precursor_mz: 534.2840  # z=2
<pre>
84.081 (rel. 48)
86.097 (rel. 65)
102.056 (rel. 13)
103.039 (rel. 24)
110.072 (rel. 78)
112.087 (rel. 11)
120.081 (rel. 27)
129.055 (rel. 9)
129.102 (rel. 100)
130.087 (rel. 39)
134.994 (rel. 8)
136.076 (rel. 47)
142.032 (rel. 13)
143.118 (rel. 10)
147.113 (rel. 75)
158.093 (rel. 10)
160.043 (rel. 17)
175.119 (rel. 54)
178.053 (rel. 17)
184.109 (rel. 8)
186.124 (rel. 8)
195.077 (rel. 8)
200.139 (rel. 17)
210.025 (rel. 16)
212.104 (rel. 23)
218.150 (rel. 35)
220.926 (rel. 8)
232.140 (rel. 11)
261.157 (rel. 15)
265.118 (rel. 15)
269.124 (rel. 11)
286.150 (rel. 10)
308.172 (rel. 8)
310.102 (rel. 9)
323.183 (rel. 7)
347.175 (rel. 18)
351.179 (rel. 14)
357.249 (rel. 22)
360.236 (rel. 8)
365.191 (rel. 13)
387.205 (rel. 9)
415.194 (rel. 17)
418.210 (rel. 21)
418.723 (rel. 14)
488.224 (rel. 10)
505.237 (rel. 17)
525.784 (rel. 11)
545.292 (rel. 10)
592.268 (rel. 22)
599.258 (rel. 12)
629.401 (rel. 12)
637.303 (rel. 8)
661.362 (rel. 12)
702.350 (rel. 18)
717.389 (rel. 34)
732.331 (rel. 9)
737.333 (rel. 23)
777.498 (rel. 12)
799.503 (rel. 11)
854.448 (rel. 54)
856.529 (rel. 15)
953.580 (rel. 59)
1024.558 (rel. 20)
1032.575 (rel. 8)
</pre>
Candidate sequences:
1. [Carbamyl]-GLHSQNGIAK: likely
Measured neutral mass: 1066.553 Da
Matched peaks: {"y1+ +K": 147.113, "y2+ +A": 218.150, "y7+": 717.389, "y8+ +H": 854.448, "b3+ +[Carbamyl]-GLH": 351.179, "b7+": 737.333, "y1-H2O+": 129.102, "y1-NH3+": 130.087, "y2-H2O+": 200.139, "y8-H2O++": 418.723, "a2+": 186.124, "a3+": 323.183, "immonium K-NH3": 84.081, "immonium L/I": 86.097, "immonium H": 110.072}

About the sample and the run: The study's record names Chlamydomonas reinhardtii and Saccharomyces cerevisiae. Yeast grown in full glucose medium, glass-bead lysis, GFP-Trap pull-down, on-bead trypsin digest, C18 stage tips; 30 cm C18 column, 90 min gradient, Q Exactive HF, data-dependent top15 HCD. The sample: material: cell lysate; medium: full medium with 2% glucose; extract: GFP-Trap co-immunoprecipitation, on-bead tryptic digest. The digestion used trypsin. The data come from Q Exactive HF. Multiply charged fragments may be listed at their singly charged m/z, since the data were charge-deconvoluted.